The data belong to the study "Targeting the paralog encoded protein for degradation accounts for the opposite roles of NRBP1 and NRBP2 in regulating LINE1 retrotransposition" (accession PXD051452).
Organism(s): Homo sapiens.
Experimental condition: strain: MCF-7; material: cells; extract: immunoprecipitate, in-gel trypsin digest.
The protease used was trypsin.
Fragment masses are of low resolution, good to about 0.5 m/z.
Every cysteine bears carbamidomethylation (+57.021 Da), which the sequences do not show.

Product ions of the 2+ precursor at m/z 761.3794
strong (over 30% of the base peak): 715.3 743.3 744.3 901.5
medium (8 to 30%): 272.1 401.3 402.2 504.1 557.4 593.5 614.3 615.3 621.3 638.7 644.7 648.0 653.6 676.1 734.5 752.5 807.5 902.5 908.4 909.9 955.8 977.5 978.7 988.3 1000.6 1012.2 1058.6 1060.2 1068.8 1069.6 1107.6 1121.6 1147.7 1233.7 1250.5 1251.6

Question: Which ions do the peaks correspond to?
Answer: 901.5 is y7, 715.3 is y6, 902.5 is y7 M+1, 621.3 is b6, 752.5 is precursor-H2O(2+), 401.3 is y3, 1000.6 is y8, 1250.5 is b11, 272.1 is y2, 1121.6 is b10, 1251.6 is b11 M+1, 807.5 is b7, 614.3 is y5, 1147.7 is y9, 908.4 is b8, 648.0 is y10(2+), 1233.7 is b11-NH3, 504.1 is b5-H2O

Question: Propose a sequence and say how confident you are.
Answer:
1. GLGM[+15.9949]FVWTNVEPR	0.99